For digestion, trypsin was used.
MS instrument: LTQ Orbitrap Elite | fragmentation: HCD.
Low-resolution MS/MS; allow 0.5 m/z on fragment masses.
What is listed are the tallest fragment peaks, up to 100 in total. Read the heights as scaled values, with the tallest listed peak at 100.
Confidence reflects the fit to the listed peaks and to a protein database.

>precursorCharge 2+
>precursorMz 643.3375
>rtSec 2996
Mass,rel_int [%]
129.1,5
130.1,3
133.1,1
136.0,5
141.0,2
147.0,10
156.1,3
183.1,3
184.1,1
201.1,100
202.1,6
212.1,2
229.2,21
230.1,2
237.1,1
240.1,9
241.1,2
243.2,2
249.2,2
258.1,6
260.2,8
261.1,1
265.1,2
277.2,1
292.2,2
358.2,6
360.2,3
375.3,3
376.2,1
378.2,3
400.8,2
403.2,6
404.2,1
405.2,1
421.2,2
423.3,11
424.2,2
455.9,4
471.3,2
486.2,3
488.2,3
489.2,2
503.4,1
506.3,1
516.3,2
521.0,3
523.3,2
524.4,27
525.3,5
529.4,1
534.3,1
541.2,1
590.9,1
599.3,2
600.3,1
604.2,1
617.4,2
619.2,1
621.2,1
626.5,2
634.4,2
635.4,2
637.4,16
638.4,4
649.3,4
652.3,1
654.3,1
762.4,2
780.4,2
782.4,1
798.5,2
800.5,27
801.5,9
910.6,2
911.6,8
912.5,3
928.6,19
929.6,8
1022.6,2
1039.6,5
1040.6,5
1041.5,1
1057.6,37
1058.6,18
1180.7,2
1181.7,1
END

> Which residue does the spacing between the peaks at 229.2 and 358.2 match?
They sit 129.0 apart, and that matches glutamate (E) (residue mass 129.0).

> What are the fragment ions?
- 129.1: y1-H2O
- 136.0: imm. Y
- 147.0: y1
- 201.1: a2
- 229.2: b2
- 260.2: y2
- 358.2: b3
- 423.3: y3
- 424.2: y3 13C
- 455.9: y7-H2O^2
- 486.2: b4
- 524.4: y4
- 525.3: y4 13C
- 637.4: y5
- 638.4: y5 13C
- 649.3: b5
- 800.5: y6
- 801.5: y6 13C
- 911.6: y7-NH3
- 912.5: y7-NH3 13C
- 928.6: y7
- 929.6: y7 13C
- 1039.6: y8-H2O
- 1040.6: y8-NH3
- 1041.5: y8-NH3 13C
- 1057.6: y8
- 1058.6: y8 13C

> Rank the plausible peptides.
DIEQYITYLK - 0.99